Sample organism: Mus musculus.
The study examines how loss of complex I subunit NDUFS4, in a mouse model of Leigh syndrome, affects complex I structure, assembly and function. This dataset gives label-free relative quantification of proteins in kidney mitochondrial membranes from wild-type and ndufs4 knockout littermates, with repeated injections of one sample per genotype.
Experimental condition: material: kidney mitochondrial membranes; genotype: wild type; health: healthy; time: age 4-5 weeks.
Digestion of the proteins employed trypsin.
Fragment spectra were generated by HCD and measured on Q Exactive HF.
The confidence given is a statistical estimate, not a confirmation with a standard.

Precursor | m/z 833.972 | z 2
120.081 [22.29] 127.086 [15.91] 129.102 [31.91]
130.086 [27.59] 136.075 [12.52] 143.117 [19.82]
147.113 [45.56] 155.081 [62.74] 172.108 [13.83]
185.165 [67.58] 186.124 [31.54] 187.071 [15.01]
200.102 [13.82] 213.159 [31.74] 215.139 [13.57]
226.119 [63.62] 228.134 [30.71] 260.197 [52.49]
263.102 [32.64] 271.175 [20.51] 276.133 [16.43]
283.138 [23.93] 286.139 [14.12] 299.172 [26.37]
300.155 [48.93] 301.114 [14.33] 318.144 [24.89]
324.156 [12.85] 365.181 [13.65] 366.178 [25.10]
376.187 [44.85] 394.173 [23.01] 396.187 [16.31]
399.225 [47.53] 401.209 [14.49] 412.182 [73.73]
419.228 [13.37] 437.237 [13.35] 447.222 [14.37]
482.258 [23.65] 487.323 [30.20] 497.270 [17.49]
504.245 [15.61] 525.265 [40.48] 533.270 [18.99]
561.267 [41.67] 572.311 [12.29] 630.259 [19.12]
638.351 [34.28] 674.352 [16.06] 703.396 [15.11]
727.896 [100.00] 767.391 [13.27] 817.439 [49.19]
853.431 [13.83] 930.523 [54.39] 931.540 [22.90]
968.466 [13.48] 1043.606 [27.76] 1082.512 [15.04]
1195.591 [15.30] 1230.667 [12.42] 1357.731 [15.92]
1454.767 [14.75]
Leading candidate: LVPGAGEIINTDNIIK
Assignment confidence: 0.99
Modified residues: none | Calculated mass: 1665.9301 Da | Intensity explained: 45% | Backbone bonds with an ion: 9 of 15 | Protein match: ATP-binding cassette sub-family D member 3 (Abcd3, P55096) | Neutral mass: 1665.929 Da | Cleavage: one end was not made by the enzyme | Order not shown by the fragments: L1-V2, G4-E7, T11-D12, N13-I14
What each peak is: 129.10 [y1-H2O]; 130.09 [y1-NH3]; 147.11 [y1]; 185.17 [a2]; 213.16 [b2]; 226.12 [internal-PGA]; 260.20 [y2]; 283.14 [internal-PGAG]; 300.16 [internal-GEI]; 412.18 [internal-PGAGE]; 487.32 [y4]; 525.27 [internal-PGAGEI]; 703.40 [y6]; 727.90 [y14++]; 817.44 [y7]; 930.52 [y8]; 1043.61 [y9]; 1357.73 [y13]